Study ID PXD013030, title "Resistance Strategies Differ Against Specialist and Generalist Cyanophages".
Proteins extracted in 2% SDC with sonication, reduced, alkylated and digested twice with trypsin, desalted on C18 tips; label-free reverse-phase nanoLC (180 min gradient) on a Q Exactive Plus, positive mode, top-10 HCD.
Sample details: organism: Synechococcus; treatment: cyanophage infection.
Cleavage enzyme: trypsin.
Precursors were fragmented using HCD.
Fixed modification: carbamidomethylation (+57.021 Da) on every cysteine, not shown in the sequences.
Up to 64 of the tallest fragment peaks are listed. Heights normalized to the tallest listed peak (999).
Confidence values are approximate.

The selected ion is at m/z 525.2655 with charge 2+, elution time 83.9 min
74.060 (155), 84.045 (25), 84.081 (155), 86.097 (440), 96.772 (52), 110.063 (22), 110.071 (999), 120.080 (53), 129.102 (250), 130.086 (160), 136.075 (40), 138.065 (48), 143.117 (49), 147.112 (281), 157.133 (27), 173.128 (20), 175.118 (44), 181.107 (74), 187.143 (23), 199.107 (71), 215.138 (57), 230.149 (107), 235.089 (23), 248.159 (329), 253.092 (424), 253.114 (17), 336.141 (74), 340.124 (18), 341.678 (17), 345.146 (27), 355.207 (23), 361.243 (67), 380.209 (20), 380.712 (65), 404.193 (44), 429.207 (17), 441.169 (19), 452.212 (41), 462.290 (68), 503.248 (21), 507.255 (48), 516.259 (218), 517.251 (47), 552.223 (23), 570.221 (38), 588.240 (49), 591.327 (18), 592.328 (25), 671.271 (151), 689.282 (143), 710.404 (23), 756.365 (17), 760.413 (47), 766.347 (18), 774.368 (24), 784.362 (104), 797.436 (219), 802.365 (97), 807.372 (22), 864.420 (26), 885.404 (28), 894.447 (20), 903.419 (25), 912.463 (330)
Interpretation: HDSTFTLTK
Conf.: high, 99%
Chemical formula: C46H72N12O16; Theoretical neutral mass: 1048.5189 Da; Precursor error: -2.4 ppm; Matched intensity: 84%; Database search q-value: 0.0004; Neutral mass: 1048.516 Da; Stretches of unproven order: none
Ions assigned: 74.060 (imm. T), 84.081 (imm. K-NH3), 86.097 (imm. L/I), 110.071 (imm. H), 120.080 (imm. F), 129.102 (y1-H2O), 130.086 (y1-NH3), 147.112 (y1), 187.143 (TL-CO internal), 215.138 (TL internal), 230.149 (y2-H2O), 248.159 (y2), 253.092 (b2), 336.141 (b6-H2O 2+), 340.124 (b3), 345.146 (b6 2+), 361.243 (y3), 441.169 (b4), 452.212 (b8 2+), 462.290 (y4), 516.259 (precursor-H2O 2+), 588.240 (b5), 592.328 (y5-NH3), 671.271 (b6-H2O), 689.282 (b6), 710.404 (y6), 774.368 (a7), 784.362 (b7-H2O), 797.436 (y7), 802.365 (b7), 885.404 (b8-H2O), 894.447 (y8-H2O), 903.419 (b8), 912.463 (y8)